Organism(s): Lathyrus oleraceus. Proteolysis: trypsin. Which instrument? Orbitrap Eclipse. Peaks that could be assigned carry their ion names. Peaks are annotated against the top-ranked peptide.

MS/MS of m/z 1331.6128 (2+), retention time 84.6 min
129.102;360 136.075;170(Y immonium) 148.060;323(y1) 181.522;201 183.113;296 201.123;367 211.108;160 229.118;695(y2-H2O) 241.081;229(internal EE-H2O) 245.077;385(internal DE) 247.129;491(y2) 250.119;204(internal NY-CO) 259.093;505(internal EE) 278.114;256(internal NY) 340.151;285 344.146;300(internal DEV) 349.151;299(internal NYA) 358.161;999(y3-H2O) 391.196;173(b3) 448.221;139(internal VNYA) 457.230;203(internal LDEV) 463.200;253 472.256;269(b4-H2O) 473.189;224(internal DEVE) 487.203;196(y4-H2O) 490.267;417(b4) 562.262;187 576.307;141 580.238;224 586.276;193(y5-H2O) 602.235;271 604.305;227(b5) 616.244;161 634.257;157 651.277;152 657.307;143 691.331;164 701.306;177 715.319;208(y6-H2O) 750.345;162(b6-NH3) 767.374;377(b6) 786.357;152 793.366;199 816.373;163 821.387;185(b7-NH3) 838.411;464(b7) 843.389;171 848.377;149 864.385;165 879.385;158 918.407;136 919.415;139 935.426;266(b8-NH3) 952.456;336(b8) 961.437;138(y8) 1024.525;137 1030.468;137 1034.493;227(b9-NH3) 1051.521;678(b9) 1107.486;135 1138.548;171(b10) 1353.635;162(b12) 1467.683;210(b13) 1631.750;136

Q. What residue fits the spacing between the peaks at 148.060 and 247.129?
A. Gap of 99.069 observed, consistent with residue mass 99.068 for valine (V).

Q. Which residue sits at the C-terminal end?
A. Glutamate, i.e. E.

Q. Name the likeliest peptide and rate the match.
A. FN[Deamidated]KVNYANVSTNNYALDEVEEVE 90%